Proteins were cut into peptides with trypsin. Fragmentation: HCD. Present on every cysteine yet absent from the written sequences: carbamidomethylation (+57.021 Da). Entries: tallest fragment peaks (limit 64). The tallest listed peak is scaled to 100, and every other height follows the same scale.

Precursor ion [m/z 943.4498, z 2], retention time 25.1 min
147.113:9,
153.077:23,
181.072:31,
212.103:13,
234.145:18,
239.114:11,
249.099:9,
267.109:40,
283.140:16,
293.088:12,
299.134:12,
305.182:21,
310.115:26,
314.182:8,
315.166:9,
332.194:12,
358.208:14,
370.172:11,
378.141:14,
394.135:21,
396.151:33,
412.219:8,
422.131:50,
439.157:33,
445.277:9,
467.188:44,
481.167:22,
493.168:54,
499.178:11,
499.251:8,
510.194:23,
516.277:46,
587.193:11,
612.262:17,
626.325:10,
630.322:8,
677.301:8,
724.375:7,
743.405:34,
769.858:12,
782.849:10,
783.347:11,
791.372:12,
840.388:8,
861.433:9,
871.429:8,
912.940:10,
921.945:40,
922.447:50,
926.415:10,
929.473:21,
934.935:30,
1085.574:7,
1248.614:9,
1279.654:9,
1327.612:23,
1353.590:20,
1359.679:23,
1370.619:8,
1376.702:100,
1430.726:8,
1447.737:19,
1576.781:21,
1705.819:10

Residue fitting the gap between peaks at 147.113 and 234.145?
gap=87.032; residue=serine (S); residue mass=87.032

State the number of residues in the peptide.
Length: 17 residues.

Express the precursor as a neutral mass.
Evaluating 2 × (m/z − 1.00728) gives 1884.885 Da.

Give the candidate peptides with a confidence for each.
(carb)-HEEAPGHRPTTNPNASK [firm]

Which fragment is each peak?
mz,ion
147.113,y1
153.077,a1
181.072,b1
212.103,internal NP
234.145,y2
283.140,internal PNA
305.182,y3
310.115,b2
370.172,internal PNAS
439.157,b3
499.251,y5-NH3
510.194,b4
516.277,y5
630.322,y6
677.301,b12-NH3^2
724.375,y14^2
782.849,b14-NH3^2
783.347,b14-NH3^2 13C
929.473,y9
934.935,p-NH3^2
1085.574,y10
1279.654,y12
1353.590,b12-NH3
1359.679,y13-NH3
1370.619,b12
1376.702,y13
1430.726,y14-NH3
1447.737,y14
1576.781,y15
1705.819,y16

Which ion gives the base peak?
m/z 1376.702 = y13; the last 13 residues (PGHRPTTNPNASK), charge 1+.